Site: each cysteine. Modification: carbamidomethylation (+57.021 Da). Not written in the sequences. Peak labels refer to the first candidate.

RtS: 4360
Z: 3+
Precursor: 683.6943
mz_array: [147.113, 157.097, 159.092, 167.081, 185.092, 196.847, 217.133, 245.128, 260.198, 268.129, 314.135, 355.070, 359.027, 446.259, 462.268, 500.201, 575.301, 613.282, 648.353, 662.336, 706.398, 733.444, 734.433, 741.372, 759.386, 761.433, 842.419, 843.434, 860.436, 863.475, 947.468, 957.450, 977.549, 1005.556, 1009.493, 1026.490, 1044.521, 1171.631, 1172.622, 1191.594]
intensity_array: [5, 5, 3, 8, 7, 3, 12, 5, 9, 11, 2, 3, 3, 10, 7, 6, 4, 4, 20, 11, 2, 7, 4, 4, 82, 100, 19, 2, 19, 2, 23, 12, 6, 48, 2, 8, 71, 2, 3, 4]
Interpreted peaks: 147.113 is y1 | 157.097 is int PS-CO | 159.092 is imm(W) | 167.081 is int PS-H2O | 185.092 is int PS | 217.133 is int PF-CO | 245.128 is int PF | 260.198 is y2 | 314.135 is int PSE | 446.259 is y4 | 462.268 is b4 | 500.201 is int PSEGE | 575.301 is y5 | 613.282 is int PSEGEL | 648.353 is b5 | 662.336 is y6 | 733.444 is a6 | 741.372 is y7-H2O | 759.386 is y7 | 761.433 is b6 | 842.419 is y8-H2O | 860.436 is y8 | 947.468 is y9 | 1005.556 is b8 | 1044.521 is y10 | 1171.631 is b10-H2O | 1172.622 is b10-NH3 | 1191.594 is y11
Shortlist:
1) KGYIWLPFPSTPSEGELK, 0.99
Mods: none | Chemical formula: C98H145N21O27 | Protein: CENP-V/GFA domain-containing protein (SMACR_02738, A0A8S9A022) | Protein positions: 68-85

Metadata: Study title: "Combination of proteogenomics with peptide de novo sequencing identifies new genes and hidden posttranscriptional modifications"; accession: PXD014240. The sample was obtained from Sordaria macrospora. The sample: strain: R19027 (wild type); genotype: wild type; genome: PRJNA391581; material: mycelium; time: 7 days; medium: BMM liquid medium; method: trypsin digestion, pH 8. Protease used: trypsin.